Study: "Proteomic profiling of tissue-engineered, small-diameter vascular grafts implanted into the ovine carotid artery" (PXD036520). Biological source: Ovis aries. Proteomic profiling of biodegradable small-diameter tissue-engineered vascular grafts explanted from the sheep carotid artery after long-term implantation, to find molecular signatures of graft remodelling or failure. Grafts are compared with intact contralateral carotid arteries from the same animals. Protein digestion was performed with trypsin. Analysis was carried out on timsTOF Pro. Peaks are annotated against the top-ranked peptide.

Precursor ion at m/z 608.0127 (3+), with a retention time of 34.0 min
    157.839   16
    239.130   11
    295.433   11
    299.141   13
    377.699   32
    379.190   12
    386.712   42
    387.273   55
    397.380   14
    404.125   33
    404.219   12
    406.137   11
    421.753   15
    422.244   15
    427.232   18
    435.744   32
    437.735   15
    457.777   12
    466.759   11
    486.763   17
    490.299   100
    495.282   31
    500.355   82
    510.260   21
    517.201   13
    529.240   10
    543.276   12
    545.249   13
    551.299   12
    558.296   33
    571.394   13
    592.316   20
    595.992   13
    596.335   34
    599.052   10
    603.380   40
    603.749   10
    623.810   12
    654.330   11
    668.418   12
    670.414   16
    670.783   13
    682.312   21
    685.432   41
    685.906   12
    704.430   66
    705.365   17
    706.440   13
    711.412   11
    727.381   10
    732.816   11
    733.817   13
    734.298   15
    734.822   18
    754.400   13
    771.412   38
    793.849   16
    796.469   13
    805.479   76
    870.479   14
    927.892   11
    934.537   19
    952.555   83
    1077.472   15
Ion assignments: 490.299 is y4; 603.380 is y5; 704.430 is y6; 805.479 is y7; 952.555 is y8; 558.296 is b5; 771.412 is b7; 870.479 is b8; 435.744 is b8^2; 934.537 is y8-18; 377.699 is b7-17^2; 427.232 is b8-17^2
Hits:
- RKGTDVNVFTTILTTR - strong
Elemental formula: C79H136N24O25 | Precursor mass error: +3.0 ppm | Share of listed intensity explained: 37% | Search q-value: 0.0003 | Neutral mass: 1821.016 Da
Probable second peptide in the scan: NC(cam)ELFEKHGEYGFQNALIVR/4 at m/z 606.80, with 387.273 is y3; 404.125 is b3; 500.355 is y4; 571.394 is y5; 685.432 is y6